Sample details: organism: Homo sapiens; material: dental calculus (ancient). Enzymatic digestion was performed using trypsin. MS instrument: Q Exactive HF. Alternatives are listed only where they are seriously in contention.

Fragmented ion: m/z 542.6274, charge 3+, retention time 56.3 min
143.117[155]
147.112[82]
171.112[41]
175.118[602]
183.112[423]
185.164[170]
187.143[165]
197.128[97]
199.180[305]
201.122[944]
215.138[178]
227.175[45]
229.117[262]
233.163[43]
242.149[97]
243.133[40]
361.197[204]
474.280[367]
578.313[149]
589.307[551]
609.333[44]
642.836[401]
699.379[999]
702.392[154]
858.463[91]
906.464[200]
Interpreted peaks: 175.118 is y1 +R, 361.197 is y2 +W, 474.280 is y3 +I, 589.307 is y4 +N[Deamidated], 702.392 is y5 +L, 578.313 is y9^2+, 642.836 is y10^2+ +E, 699.379 is y11^2+ +L, 229.117 is b2 +EV, 609.333 is b5-18, 906.464 is b8-18, 201.122 is a2, 215.138 is int LE-28, 243.133 is int LE
Top hit: EVLERPAELN[Deamidated]IWR (high, 99%)
Mods: deamidation on N10 | Chemical formula: C73H116N20O22 | Explained intensity: 75% | Bond coverage: 8 of 12